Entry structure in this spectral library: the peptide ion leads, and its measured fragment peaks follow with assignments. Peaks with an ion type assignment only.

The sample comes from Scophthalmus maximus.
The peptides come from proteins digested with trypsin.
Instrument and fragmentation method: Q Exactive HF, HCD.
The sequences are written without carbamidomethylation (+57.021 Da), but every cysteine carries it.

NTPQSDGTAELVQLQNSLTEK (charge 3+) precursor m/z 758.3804
129.102[261] y(1)-H2O+
130.087[96] y(1)-NH3+
147.113[233] y(1)+
188.103[447] a(2)+
200.141[86] internal VQ-CO
216.098[437] b(2)+
226.118[167] internal PQ
228.135[219] internal VQ
242.152[88] internal QL
258.145[66] y(2)-H2O+
276.158[100] y(2)+
341.222[62] internal LVQ
377.203[308] y(3)+
428.178[164] internal PQSD
441.208[61] b(4)+
490.292[77] y(4)+
521.781[237] y(9)-H2O++
530.791[83] y(9)++
577.320[204] y(5)+
674.335[81] y(6)-NH3+
691.363[544] y(6)+
802.395[283] y(7)-NH3+
819.422[773] y(7)+
854.366[139] b(9)-H2O+
872.376[125] b(9)+
932.504[893] y(8)+
983.402[217] b(10)-H2O+
984.388[208] b(10)-NH3+
1001.419[493] b(10)+
1020.524[75] y(19)-H2O++
1021.014[132] y(19)-NH3++
1029.526[274] y(19)++
1043.542[391] y(9)-NH3+
1060.567[1000] y(9)+
1096.490[206] b(11)-H2O+
1114.503[253] b(11)+
1159.633[365] y(10)+
1213.576[120] b(12)+
1272.719[138] y(11)+
Probability: 0.98

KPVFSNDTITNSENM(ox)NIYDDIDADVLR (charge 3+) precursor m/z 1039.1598
120.081[114] imm F
136.076[232] imm Y
175.118[139] y(1)+
288.204[76] y(2)+
387.271[66] y(3)+
573.336[140] y(5)+
688.365[195] y(6)+
801.449[80] y(7)+
841.883[51] y(14)++
889.450[75] b(8)+
896.402[100] b(16)-NH3++
916.480[232] y(8)+
941.428[79] y(16)-NH3++
952.434[61] b(17)-H2O++
952.941[91] b(17)-NH3++
961.447[77] b(17)++
1002.525[221] b(9)+
1031.506[426] y(9)+
1033.155[153] parent-H2O+++
1103.575[178] b(10)+
1194.562[1000] y(10)+
1217.611[113] b(11)+
1307.641[219] y(11)+
1421.692[186] y(12)+
Probability: 0.99

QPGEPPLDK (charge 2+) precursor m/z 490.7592
129.102[945] y(1)-H2O+
130.086[350] y(1)-NH3+
147.113[584] y(1)+
208.108[140] b(2)-H2O+
209.092[323] b(2)-NH3+
262.141[174] y(2)+
394.170[101] b(4)-H2O+
423.220[82] internal PPLD
472.273[132] y(4)+
481.751[786] parent-H2O++
551.324[98] y(5)-H2O+
569.330[1000] y(5)+
701.355[89] b(7)-H2O+
737.385[76] y(7)-H2O+
755.394[160] y(7)+
816.394[156] b(8)-H2O+
852.436[179] y(8)+
Probability: 0.90

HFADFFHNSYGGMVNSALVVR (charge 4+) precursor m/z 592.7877
110.071[185] imm H
120.081[271] imm F
136.076[250] imm Y
157.134[102] internal AL-CO
159.076[46] internal SA
175.119[217] y(1)+
184.072[45] internal NS-H2O
185.129[51] internal AL
202.083[64] internal NS
214.119[48] internal VN
274.187[119] y(2)+
285.134[108] b(2)+
373.255[219] y(3)+
486.341[394] y(4)+
508.721[50] b(8)++
509.227[61] b(8)++ iso1
552.240[95] b(9)++
557.375[211] y(5)+
584.298[42] y(16)+++
624.767[42] b(10)-H2O++
633.775[77] b(10)++
644.409[269] y(6)+
662.284[83] b(11)++
681.782[41] b(12)-H2O++
682.287[81] b(12)-NH3++
690.792[1000] b(12)++
740.442[122] y(7)-H2O+
741.431[117] y(7)-NH3+
756.314[330] b(13)++
758.446[712] y(7)+
765.331[43] b(6)+
805.852[97] b(14)++
897.385[42] b(16)-H2O++
902.384[43] b(7)+
1380.578[35] b(12)+
Probability: 0.99

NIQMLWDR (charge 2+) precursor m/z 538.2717
159.091[37] imm W
175.119[174] y(1)+
200.139[1000] a(2)+
211.108[13] b(2)-NH3+
228.134[190] b(2)+
232.111[15] internal QM-CO
242.149[33] internal IQ
260.107[20] internal QM
273.118[13] y(2)-NH3+
290.146[63] y(2)+
295.158[22] y(4)++
339.168[22] b(3)-NH3+
356.195[104] b(3)+
373.188[26] internal IQM
415.702[128] y(6)-H2O++
459.195[28] y(3)-NH3+
476.226[183] y(3)+
487.234[33] b(4)+
589.309[217] y(4)+
720.349[477] y(5)+
830.396[79] y(6)-H2O+
831.384[217] y(6)-NH3+
848.408[923] y(6)+
961.499[15] y(7)+
Probability: 0.99